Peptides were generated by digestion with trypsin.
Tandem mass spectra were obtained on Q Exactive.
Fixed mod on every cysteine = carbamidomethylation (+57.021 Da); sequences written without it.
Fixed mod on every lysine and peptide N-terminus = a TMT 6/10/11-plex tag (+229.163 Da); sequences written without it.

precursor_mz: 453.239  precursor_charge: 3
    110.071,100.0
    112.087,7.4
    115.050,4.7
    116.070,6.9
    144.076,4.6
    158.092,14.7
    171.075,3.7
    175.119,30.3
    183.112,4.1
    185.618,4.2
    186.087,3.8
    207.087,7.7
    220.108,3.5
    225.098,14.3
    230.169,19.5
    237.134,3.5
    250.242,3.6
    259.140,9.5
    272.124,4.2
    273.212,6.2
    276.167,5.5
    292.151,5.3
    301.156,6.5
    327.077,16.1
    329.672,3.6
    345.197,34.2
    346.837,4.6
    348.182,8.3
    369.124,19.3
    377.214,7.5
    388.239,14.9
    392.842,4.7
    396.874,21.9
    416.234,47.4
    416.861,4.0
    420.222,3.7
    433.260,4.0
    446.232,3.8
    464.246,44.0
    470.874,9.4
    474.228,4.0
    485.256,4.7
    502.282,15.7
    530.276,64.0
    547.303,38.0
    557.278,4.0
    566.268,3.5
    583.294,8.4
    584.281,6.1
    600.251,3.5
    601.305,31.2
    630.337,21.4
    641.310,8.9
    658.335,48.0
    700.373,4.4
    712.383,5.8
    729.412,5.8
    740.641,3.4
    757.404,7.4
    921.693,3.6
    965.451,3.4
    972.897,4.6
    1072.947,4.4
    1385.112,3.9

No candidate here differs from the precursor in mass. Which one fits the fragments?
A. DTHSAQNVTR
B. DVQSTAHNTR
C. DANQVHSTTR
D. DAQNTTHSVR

DANQVHSTTR, candidate C. Matched b and y ions stand at 5 for A, 3 for B, 12 for C and 5 for D.

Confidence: confident, 99%
Marked peaks:
175.119: y1
276.167: y2
377.214: y3
464.246: y4
601.305: y5
301.156: y5^2
700.373: y6
345.197: b1
416.234: b2
530.276: b3
658.335: b4
757.404: b5
158.092: y1-NH3
259.140: y2-NH3
446.232: y4-H2O
583.294: y5-H2O
584.281: y5-NH3
292.151: y5-H2O^2
641.310: b4-NH3
388.239: a2
502.282: a3
630.337: a4
729.412: a5
186.087: AN internal
207.087: HS-H2O internal
225.098: HS internal
237.134: VH internal
110.071: H immonium
112.087: R-NH3 immonium
230.169: cleaved tag